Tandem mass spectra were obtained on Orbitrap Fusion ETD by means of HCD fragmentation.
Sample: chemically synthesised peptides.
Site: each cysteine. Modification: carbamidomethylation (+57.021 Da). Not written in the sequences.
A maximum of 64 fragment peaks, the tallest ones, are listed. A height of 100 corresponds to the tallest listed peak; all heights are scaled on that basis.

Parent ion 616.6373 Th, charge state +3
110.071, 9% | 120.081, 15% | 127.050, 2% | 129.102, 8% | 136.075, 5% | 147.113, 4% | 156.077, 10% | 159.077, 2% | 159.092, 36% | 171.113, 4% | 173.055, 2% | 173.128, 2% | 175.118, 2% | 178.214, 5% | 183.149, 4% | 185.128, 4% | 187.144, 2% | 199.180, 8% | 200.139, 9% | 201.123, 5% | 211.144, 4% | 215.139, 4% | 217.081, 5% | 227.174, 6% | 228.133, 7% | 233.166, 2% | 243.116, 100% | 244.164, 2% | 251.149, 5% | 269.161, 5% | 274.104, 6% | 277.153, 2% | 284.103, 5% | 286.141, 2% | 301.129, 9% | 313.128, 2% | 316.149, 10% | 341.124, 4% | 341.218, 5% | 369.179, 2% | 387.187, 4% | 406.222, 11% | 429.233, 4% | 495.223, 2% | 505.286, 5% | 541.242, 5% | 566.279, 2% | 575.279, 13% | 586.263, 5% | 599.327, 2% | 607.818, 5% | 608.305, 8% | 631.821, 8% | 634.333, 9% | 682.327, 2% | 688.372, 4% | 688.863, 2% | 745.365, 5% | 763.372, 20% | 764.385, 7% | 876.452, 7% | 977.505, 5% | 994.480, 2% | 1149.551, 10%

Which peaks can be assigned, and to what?
m/z 110.07: Imm-H
m/z 156.08: y1
m/z 159.09: Imm-W
m/z 173.06: b2
m/z 251.15: y2-H2O
m/z 269.16: y2
m/z 274.10: internal GDT
m/z 286.14: internal LGD
m/z 341.12: b3-H2O
m/z 341.22: internal NLL
m/z 387.19: internal LGDT
m/z 406.22: y3
m/z 495.22: internal EEVH
m/z 505.29: y4
m/z 566.28: y10-H2O++
m/z 575.28: y10++
m/z 586.26: b5
m/z 631.82: y11++
m/z 634.33: y5
m/z 682.33: b6-NH3
m/z 688.37: y12++
m/z 688.86: y12++ isotope
m/z 763.37: y6
m/z 764.39: y6 isotope
m/z 876.45: y7
m/z 977.51: y8
m/z 1149.55: y10

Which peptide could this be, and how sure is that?
GDWNLLGDTLEEVHIH
Probability correct: 99%
Alternatives: -

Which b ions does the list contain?
b2 and b5.

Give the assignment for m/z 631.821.
The ion y11++ gives the peak at m/z 631.821; it corresponds to the last 11 residues (LGDTLEEVHIH), charge 2+.